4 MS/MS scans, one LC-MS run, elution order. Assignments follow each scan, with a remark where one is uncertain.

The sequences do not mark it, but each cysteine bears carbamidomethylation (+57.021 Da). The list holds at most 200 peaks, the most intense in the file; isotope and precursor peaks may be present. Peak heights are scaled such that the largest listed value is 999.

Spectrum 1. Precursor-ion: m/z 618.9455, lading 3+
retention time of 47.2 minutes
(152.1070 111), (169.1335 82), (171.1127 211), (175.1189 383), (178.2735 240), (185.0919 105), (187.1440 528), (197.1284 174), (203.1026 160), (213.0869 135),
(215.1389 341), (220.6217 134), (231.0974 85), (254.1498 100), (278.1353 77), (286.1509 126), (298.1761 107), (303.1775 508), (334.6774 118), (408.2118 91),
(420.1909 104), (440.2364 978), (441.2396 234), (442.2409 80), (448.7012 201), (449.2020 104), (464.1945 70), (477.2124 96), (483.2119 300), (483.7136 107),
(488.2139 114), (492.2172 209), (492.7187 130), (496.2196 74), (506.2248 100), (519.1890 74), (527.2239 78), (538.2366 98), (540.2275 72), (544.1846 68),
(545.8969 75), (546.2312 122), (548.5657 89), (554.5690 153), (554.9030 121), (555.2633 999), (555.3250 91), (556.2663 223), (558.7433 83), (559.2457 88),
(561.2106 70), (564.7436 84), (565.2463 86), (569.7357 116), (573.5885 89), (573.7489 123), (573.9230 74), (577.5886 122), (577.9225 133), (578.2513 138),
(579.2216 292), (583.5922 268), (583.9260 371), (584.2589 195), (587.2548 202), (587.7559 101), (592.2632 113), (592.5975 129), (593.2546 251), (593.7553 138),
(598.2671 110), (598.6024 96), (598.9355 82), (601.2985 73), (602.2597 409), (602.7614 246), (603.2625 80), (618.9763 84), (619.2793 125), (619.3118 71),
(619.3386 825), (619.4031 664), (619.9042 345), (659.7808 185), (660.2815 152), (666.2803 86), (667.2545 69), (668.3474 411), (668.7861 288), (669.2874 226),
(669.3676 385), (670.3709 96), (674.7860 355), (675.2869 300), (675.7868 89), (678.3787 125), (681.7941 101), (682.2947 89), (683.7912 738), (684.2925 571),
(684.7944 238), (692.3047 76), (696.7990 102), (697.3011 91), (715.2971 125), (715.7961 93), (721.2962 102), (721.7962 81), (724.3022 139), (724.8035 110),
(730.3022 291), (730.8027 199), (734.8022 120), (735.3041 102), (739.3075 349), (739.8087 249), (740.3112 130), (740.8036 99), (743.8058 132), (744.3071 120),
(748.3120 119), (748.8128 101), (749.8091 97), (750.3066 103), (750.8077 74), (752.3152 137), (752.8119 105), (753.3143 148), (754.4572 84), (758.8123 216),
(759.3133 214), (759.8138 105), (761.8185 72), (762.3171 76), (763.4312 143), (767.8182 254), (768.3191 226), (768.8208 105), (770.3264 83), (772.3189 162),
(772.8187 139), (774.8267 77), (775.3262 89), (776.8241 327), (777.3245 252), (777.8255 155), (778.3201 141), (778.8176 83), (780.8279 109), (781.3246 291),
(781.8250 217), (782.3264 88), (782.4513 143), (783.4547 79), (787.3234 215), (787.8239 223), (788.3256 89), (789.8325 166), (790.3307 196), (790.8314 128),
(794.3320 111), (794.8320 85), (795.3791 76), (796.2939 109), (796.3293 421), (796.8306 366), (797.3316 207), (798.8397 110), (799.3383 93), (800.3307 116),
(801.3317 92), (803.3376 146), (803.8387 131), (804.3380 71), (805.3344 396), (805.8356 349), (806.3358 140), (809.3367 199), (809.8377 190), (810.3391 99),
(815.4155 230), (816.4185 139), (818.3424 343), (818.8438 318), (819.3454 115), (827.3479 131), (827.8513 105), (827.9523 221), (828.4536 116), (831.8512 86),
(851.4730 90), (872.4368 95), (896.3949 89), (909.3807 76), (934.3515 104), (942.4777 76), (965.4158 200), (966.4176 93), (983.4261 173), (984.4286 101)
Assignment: LTTEYGYSTFIDHQR with an aluminium ion in place of three protons (+23.958 Da) (unlocalised)
Estimated confidence: 90%
Protein: DNA replication licensing factor MCM3 (MCM3, P24279) | Protein positions: 241-255
Annotated peaks: 175.1189 [y1], 187.1440 [a2], 197.1284 [b2-H2O], 215.1389 [b2], 220.6217 [y3++], 278.1353 [y4++], 286.1509 [y2-NH3], 298.1761 [b3-H2O], 303.1775 [y2], 334.6774 [y5++], 408.2118 [y6++], 440.2364 [y3], 441.2396 [y3 isotope], 442.2409 [y3 2nd isotope], 538.2366 [y4-NH3], 555.2633 [y4], 556.2663 [y4 isotope], 668.3474 [y5], 761.8185 [y12-NH3++], 762.3171 [y12-NH3++ isotope], 767.8182 [b13-H2O++], 768.3191 [b13-H2O++ isotope], 768.8208 [b13-H2O++ 2nd isotope], 770.3264 [y12++], 776.8241 [b13++], 777.3245 [b13++ isotope], 777.8255 [b13++ 2nd isotope], 778.3201 [b13++ 3rd isotope], 815.4155 [y6], 816.4185 [y6 isotope], 831.8512 [b14-H2O++]

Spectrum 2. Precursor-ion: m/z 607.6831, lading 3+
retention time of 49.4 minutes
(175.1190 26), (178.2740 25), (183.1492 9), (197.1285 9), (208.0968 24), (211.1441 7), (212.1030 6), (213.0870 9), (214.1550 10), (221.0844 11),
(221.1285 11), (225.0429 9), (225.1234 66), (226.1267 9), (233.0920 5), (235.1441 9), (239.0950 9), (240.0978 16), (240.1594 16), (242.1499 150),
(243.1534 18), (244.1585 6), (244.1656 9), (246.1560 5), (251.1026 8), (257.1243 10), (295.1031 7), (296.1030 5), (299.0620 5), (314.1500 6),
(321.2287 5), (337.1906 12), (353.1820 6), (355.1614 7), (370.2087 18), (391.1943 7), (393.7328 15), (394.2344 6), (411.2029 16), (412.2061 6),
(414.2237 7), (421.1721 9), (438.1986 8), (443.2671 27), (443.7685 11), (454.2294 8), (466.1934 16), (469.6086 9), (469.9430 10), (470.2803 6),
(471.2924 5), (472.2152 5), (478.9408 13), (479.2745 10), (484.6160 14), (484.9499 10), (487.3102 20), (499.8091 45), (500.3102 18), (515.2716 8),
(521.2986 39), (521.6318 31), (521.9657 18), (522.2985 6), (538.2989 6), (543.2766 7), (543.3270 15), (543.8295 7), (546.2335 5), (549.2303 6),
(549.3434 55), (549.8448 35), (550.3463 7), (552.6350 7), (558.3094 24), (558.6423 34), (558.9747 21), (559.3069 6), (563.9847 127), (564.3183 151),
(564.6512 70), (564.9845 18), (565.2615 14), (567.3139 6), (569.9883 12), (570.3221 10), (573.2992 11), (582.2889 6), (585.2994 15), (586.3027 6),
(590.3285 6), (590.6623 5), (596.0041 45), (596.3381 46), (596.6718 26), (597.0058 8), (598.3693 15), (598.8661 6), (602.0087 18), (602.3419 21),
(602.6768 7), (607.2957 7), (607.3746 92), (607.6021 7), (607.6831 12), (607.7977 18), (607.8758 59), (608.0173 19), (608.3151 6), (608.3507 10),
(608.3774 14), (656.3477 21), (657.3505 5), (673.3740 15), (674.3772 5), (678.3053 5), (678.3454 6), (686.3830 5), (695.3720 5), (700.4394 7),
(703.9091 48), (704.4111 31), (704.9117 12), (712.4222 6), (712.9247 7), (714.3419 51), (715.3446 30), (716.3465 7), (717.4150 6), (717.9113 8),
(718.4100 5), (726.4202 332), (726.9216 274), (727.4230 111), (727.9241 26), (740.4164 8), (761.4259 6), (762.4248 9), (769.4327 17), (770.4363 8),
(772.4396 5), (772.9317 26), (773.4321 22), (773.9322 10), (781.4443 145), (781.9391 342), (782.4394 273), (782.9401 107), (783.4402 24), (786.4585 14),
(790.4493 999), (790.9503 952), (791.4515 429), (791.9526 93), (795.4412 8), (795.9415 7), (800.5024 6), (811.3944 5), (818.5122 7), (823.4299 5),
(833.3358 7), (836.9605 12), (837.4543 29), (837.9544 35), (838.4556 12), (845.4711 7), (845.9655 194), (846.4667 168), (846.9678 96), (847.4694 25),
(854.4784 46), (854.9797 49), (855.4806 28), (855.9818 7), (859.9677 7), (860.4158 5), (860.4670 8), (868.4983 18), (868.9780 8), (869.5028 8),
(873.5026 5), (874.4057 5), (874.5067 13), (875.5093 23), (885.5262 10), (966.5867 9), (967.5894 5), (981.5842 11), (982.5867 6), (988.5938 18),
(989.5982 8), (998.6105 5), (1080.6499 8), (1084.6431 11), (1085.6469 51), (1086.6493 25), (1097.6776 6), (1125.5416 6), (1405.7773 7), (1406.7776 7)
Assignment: LQQED(-h2o)KVIVLGEGVRR
Estimated confidence: 55%
Alternatives: LQQE(-h2o)DKVIVLGEGVRR 35%
The fragments leave the site open.
Protein: DNA replication licensing factor MCM4 (MCM4, P30665) | Protein positions: 910-925
Annotated peaks for the leading candidate: 175.1190 [y1], 214.1550 [a2], 225.1234 [b2-NH3], 226.1267 [b2-NH3 isotope], 242.1499 [b2], 243.1534 [b2 isotope], 244.1585 [b2 2nd isotope], 257.1243 [internal-QQ], 337.1906 [y6++], 353.1820 [b3-NH3], 355.1614 [internal-ED(-h2o)K], 370.2087 [b3], 393.7328 [y7++], 394.2344 [y7++ isotope], 443.2671 [y8++], 443.7685 [y8++ isotope], 454.2294 [internal-ED(-h2o)KV], 484.6160 [y13+++], 484.9499 [y13+++ isotope], 487.3102 [y4], 499.8091 [y9++], 500.3102 [y9++ isotope], 549.3434 [y10++], 549.8448 [y10++ isotope], 550.3463 [y10++ 2nd isotope], 569.9883 [y15+++], 570.3221 [y15+++ isotope], 602.0087 [precursor-NH3+++], 602.3419 [precursor-NH3+++ isotope], 602.6768 [precursor-NH3+++ 2nd isotope], 607.6831 [precursor+++], 608.0173 [precursor+++ isotope], 608.3507 [precursor+++ 2nd isotope], 656.3477 [y6-NH3], 657.3505 [y6-NH3 isotope], 673.3740 [y6], 674.3772 [y6 isotope], 717.4150 [y13-H2O++], 717.9113 [y13-NH3++], 718.4100 [y13-NH3++ isotope], 726.4202 [y13++], 726.9216 [y13++ isotope], 727.4230 [y13++ 2nd isotope], 727.9241 [y13++ 3rd isotope], 769.4327 [y7-NH3], 770.4363 [y7-NH3 isotope], 781.4443 [y14-H2O++], 781.9391 [y14-NH3++], 782.4394 [y14-NH3++ isotope], 782.9401 [y14-NH3++ 2nd isotope], 783.4402 [y14-NH3++ 3rd isotope], 786.4585 [y7], 790.4493 [y14++], 790.9503 [y14++ isotope], 791.4515 [y14++ 2nd isotope], 791.9526 [y14++ 3rd isotope], 795.4412 [a7], 823.4299 [b7], 845.4711 [y15-H2O++], 845.9655 [y15-NH3++], 846.4667 [y15-NH3++ isotope], 846.9678 [y15-NH3++ 2nd isotope], 847.4694 [y15-NH3++ 3rd isotope], 854.4784 [y15++], 854.9797 [y15++ isotope], 855.4806 [y15++ 2nd isotope], 855.9818 [y15++ 3rd isotope], 868.4983 [y8-NH3], 869.5028 [y8-NH3 isotope], 885.5262 [y8], 981.5842 [y9-NH3], 982.5867 [y9-NH3 isotope], 998.6105 [y9], 1080.6499 [y10-NH3], 1097.6776 [y10]

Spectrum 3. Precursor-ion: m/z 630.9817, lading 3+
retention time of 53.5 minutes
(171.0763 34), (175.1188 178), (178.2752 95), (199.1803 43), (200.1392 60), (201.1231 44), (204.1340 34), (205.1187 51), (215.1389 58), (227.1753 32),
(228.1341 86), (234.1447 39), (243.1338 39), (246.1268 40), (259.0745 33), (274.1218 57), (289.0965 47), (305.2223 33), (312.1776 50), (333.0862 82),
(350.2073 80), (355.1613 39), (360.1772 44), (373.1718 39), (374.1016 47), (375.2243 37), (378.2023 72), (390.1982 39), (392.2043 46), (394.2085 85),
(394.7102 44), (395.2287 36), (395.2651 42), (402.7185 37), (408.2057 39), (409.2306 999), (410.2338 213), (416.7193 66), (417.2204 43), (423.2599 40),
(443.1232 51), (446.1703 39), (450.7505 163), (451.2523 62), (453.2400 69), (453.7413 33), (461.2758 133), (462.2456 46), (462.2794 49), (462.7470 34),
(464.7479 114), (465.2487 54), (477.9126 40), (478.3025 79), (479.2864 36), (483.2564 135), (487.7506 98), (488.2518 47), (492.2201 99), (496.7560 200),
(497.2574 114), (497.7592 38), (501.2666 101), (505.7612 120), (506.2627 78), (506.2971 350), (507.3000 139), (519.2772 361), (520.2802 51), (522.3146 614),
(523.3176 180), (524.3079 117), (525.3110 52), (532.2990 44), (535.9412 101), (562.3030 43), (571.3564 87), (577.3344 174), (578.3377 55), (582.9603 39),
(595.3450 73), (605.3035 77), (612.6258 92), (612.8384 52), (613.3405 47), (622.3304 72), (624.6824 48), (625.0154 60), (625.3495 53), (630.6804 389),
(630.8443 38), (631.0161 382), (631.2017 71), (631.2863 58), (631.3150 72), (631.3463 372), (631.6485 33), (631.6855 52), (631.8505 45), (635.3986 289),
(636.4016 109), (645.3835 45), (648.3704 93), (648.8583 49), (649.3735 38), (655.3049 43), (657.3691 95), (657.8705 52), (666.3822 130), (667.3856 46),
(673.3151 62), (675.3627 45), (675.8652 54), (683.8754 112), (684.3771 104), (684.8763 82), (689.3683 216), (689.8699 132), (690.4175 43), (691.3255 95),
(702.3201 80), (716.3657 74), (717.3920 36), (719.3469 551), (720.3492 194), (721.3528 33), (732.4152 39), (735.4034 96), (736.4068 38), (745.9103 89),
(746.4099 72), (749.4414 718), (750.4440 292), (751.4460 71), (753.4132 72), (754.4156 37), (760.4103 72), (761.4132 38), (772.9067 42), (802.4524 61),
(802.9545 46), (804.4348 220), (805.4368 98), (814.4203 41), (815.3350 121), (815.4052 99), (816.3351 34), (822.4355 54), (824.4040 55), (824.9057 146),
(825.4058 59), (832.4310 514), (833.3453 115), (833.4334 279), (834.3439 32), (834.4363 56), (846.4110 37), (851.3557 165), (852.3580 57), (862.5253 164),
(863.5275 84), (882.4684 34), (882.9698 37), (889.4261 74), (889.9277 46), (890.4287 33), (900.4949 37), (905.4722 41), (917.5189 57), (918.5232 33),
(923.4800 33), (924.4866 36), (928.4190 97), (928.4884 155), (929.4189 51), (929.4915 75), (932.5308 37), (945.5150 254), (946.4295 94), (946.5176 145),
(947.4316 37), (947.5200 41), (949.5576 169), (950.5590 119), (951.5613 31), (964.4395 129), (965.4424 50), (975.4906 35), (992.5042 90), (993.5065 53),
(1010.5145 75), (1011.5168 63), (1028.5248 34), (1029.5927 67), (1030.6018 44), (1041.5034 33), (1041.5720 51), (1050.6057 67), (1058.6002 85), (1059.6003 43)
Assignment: YRGDINILLCGD(-h2o)PSTSK
Estimated confidence: 70%
Alternatives: YRGDINILLCGDPST(-h2o)SK 10%
The fragments leave the site open.
Annotated peaks for the leading candidate: 234.1447 [y2], 360.1772 [b6++], 373.1718 [internal-PSTS], 408.2057 [b7-NH3++], 416.7193 [b7++], 417.2204 [b7++ isotope], 464.7479 [b8-NH3++], 465.2487 [b8-NH3++ isotope], 492.2201 [b4], 501.2666 [y5-H2O], 519.2772 [y5], 520.2802 [y5 isotope], 605.3035 [b5], 655.3049 [y7-H2O], 673.3151 [y7], 702.3201 [b6-NH3], 719.3469 [b6], 720.3492 [b6 isotope], 721.3528 [b6 2nd isotope], 804.4348 [a7], 805.4368 [a7 isotope], 814.4203 [b7-H2O], 815.3350 [y8-H2O], 815.4052 [b7-NH3], 816.3351 [y8-H2O isotope], 832.4310 [b7], 833.3453 [y8], 833.4334 [b7 isotope], 834.3439 [y8 isotope], 834.4363 [b7 2nd isotope], 917.5189 [a8], 918.5232 [a8 isotope], 928.4190 [y9-H2O], 928.4884 [b8-NH3], 929.4189 [y9-H2O isotope], 929.4915 [b8-NH3 isotope], 945.5150 [b8], 946.4295 [y9], 946.5176 [b8 isotope], 947.4316 [y9 isotope], 947.5200 [b8 2nd isotope], 1030.6018 [a9], 1041.5034 [y10-H2O], 1041.5720 [b9-NH3], 1058.6002 [b9], 1059.6003 [b9 isotope]

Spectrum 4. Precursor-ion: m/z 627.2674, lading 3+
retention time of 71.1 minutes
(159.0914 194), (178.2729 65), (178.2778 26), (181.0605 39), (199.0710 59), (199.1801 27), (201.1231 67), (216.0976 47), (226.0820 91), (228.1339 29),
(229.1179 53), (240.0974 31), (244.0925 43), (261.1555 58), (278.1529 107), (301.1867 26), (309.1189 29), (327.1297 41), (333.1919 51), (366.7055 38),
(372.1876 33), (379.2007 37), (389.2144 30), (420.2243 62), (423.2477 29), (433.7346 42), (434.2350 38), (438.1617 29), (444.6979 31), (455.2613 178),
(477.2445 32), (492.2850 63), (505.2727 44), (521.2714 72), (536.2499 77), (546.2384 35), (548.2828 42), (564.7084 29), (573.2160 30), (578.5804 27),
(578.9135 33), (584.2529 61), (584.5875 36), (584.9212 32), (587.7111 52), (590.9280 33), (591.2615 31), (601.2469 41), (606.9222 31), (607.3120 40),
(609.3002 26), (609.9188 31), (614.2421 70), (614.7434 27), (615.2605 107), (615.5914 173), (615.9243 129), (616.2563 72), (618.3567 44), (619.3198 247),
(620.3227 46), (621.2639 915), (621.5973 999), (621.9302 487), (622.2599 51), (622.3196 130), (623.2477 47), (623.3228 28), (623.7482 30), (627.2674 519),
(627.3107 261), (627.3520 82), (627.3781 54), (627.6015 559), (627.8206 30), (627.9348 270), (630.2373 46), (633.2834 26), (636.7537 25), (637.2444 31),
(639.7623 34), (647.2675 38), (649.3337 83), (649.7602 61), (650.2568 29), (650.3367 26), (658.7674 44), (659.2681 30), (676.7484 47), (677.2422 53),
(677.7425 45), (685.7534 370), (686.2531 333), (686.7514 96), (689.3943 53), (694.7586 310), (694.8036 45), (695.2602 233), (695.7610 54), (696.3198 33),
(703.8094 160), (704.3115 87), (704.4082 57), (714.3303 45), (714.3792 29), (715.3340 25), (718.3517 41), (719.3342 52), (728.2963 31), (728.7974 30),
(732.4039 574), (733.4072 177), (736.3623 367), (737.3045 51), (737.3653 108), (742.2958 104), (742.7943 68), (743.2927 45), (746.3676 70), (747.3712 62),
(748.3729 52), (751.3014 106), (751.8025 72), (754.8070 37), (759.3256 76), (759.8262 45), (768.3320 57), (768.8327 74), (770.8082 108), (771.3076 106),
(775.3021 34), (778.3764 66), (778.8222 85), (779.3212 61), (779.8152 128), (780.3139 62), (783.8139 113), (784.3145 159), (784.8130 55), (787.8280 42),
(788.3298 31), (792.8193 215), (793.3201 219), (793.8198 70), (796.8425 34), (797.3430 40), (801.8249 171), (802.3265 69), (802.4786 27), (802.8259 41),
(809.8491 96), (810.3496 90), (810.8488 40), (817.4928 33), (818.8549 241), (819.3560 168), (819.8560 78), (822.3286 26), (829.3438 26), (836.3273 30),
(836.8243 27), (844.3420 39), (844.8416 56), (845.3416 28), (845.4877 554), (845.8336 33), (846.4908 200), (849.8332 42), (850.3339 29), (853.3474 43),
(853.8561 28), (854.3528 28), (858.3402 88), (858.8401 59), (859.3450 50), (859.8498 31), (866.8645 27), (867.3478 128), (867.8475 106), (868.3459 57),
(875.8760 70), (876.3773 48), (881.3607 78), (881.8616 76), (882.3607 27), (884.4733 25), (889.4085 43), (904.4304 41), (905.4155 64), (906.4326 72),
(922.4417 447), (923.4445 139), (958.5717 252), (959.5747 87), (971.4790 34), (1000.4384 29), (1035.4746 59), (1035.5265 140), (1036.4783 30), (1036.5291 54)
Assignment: unassigned

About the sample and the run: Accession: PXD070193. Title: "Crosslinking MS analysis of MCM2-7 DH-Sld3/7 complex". The material is from Saccharomyces cerevisiae. Sample details: run type: fraction series; material: purified MCM2-7 double hexamer-Sld3/Sld7 protein complex; treatment: BS3 crosslinking; dose: 5 mM BS3; extract: tryptic peptides, size exclusion enriched crosslinked peptides; fraction: SEC fraction 10. The protease used was trypsin. Instrument of acquisition: Orbitrap Fusion Lumos.